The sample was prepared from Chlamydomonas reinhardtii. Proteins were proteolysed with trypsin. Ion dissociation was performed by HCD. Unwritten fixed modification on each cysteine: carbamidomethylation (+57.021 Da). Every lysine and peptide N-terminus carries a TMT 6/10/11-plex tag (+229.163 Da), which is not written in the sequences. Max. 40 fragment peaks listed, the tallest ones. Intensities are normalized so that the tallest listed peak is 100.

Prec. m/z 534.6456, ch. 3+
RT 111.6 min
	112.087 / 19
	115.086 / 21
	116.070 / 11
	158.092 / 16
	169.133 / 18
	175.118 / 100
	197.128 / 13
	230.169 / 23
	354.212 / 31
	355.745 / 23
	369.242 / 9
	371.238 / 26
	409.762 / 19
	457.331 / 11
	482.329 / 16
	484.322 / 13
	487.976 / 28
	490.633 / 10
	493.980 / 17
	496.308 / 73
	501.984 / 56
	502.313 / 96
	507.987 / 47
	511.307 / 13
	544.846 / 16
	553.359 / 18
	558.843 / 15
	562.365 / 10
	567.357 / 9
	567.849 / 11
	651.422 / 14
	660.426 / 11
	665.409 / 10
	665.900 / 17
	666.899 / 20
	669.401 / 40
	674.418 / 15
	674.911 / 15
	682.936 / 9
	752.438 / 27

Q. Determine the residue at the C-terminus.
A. Arginine, R.

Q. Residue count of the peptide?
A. Peptide length = 11 residues.

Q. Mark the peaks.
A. y1 +R (175.118); y3 +PV (371.238); y4 +L (484.322); y6 +GQ (669.401); y1-NH3 (158.092); y3-NH3 (354.212); y7-H3PO4 (752.438); b2-NH3 (482.329); b8-H3PO4++ (567.357); b10-H3PO4++ (665.409); precursor-H3PO4+++ (501.984); imm. R-NH3 (112.087); whole tag (230.169)

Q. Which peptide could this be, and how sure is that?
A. LRPRT[Phospho]GQLPVR
Confidence: 0.99

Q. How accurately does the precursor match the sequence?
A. The calculated m/z equals 534.6449; accordingly, the error equals +1.3 ppm.

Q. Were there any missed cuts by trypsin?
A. Missed sites: 1, after R4.

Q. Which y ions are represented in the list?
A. y1, y3, y4 and y6.